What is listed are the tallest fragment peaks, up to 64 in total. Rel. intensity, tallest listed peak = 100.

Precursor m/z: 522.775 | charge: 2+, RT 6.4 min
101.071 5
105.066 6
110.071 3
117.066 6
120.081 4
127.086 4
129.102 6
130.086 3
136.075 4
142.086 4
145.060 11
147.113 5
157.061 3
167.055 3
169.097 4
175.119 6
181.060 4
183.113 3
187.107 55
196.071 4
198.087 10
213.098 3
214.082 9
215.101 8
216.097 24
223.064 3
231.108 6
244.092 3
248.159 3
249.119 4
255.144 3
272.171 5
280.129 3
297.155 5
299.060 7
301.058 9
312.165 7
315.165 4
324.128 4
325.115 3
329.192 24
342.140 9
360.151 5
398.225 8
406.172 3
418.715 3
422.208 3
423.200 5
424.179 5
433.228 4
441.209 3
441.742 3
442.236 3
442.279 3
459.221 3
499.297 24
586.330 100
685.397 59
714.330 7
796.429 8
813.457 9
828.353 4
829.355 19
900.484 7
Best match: GSSQVSGIGPR, almost certain, 99%
Molecular formula: C42H73N15O16; Calculated monoisotopic mass: 1043.5360 Da; Matched intensity: 72%; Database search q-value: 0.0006; From protein: EGF-like domain-containing protein (DDB_G0270488, Q55E77); Taxon: Dictyostelium discoideum; Observed mass: 1043.535 Da; Order taken from the database: G1-S2
Identified fragments: 586.330 y6+ | 685.397 y7+ | 187.107 int(VS) | 216.097 int(SQ) | 329.192 y3+ | 499.297 y5+ | 145.060 b2+ | 198.087 int(SQ-H2O) | 813.457 y8+ | 342.140 b4-H2O+ | 214.082 b3-H2O+ | 796.429 y8-NH3+ | 398.225 y8-H2O++ | 900.484 y9+ | 312.165 y3-NH3+ | 117.066 a2+ | 175.119 y1+ | 360.151 b4+ | 101.071 immonium Q | 272.171 y2+ | 297.155 int(SQV-H2O) | 169.097 int(VS-H2O) | 315.165 int(SQV) | 255.144 y2-NH3+ | 441.742 y9-H2O++ | 441.209 b5-H2O+ | 459.221 b5+ | 442.279 y4+ | 442.236 y9-NH3++

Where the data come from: The study covers Dictyostelium discoideum and Salmonella enterica subsp. enterica serovar Typhimurium str. 14028S. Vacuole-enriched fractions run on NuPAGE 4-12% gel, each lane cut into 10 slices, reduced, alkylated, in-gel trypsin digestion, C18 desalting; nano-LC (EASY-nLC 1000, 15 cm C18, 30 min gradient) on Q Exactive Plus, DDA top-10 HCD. Sample details: fraction: gel slice 2. The proteins were cleaved with trypsin. Fragmented by HCD.